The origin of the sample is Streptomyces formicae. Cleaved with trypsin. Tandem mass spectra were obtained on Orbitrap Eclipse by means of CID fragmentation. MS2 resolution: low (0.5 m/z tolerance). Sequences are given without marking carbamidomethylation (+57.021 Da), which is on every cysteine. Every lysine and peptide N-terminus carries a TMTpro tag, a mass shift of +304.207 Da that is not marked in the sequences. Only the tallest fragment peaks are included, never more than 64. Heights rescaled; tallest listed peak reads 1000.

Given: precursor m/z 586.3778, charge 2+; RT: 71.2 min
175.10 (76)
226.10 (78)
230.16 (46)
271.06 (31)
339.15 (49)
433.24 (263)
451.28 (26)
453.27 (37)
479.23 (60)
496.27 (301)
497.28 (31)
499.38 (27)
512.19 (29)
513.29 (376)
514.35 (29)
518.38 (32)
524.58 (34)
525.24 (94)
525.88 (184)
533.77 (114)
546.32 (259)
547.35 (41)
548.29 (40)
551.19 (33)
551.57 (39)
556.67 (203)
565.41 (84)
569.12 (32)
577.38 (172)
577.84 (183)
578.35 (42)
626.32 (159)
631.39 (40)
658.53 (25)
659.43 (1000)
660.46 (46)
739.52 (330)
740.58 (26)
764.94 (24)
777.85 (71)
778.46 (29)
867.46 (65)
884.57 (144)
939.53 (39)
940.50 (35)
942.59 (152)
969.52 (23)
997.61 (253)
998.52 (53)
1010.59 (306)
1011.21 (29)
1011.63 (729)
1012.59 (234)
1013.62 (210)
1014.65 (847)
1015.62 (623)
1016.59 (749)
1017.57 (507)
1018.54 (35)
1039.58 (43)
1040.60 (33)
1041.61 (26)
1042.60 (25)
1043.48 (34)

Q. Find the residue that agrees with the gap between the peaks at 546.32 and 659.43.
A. The two peaks differ by 113.11; this matches leucine or isoleucine (L/I), residue mass 113.08.

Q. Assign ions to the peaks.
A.
175.10: y1
513.29: y4
626.32: y5
739.52: y6
433.24: b1
546.32: b2
659.43: b3
884.57: b5
997.61: b6
271.06: y2-NH3
496.27: y4-NH3
867.46: b5-NH3
518.38: a2
631.39: a3
577.38: precursor-H2O 2+
497.28: y4-NH3 M+1
514.35: y4 M+1
547.35: b2 M+1
660.46: b3 M+1
740.58: y6 M+1
998.52: b6 M+1

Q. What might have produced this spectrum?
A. QLLPQLR 99%

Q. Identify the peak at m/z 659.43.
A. At m/z 659.43: b3, corresponding to the first 3 residues (QLL), charge 1+.

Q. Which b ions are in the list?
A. b1, b2, b3, b5 and b6.

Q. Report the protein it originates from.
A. Alpha-N-acetylglucosaminidase (KY5_2214, A0A291Q6K1), residues 578 to 584.

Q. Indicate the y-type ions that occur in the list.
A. y1, y4, y5 and y6.